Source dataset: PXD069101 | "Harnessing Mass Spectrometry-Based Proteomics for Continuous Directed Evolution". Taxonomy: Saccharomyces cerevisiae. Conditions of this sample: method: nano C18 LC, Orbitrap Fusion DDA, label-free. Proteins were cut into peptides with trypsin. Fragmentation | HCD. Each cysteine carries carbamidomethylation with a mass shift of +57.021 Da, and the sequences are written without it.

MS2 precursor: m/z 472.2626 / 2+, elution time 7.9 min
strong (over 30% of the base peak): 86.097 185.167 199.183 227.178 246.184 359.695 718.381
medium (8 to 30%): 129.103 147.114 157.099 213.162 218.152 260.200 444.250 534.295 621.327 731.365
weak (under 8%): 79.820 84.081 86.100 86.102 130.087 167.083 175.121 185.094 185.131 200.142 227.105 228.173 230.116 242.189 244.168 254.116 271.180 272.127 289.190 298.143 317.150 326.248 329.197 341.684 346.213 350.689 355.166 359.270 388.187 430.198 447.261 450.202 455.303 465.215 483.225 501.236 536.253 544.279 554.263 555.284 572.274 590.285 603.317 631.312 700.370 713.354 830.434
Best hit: LVGTEPEAK (almost certain)
Formula: C41H70N10O15
Calculated mass: 942.5022 Da
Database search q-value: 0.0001
Source protein: C-1-tetrahydrofolate synthase, cytoplasmic (ADE3, P07245)
Species: Saccharomyces cerevisiae
Neutral mass: 942.511 Da
Fragment assignments:
mz,ion
84.081,K-NH3 immonium
86.097,L/I immonium
129.103,y1-H2O+
130.087,y1-NH3+
147.114,y1+
185.167,a2+
200.142,y2-H2O+
213.162,b2+
218.152,y2+
242.189,a3+
298.143,internal PEA
444.250,y4+
555.284,y5-H2O+
713.354,y7-H2O+
731.365,y7+
830.434,y8+